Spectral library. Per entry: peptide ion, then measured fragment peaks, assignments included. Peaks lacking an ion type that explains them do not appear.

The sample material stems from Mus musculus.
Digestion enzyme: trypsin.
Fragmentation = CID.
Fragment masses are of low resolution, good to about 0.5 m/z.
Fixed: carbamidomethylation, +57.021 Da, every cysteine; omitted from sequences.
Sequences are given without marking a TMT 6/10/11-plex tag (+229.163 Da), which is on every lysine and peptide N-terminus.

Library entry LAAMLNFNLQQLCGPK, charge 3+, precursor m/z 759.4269
376.24, 2 [y1] / 473.28, 17 [y2] / 474.32, 5 [y2+i] / 530.29, 32 [y3] / 531.27, 11 [y3+i] /
609.54, 19 [b9(2+)] / 690.22, 31 [y4] / 691.19, 11 [y4+i] / 717.46, 2 [y10(2+)] / 729.30, 10 [b5] /
737.74, 24 [b11(2+)] / 794.23, 100 [b12(2+)] / 803.15, 12 [y5] / 804.32, 3 [y5+i] / 843.27, 3 [b6] /
844.26, 2 [b6+i] / 864.94, 2 [b13-H2O(2+)] / 874.24, 16 [b13(2+)] / 931.31, 5 [y6] / 990.34, 2 [b7] /
1059.37, 3 [y7] / 1060.41, 2 [y7+i] / 1104.41, 2 [b8] / 1217.48, 3 [b9] / 1345.54, 3 [b10] /
1346.59, 2 [b10+i]
Match probability: 99%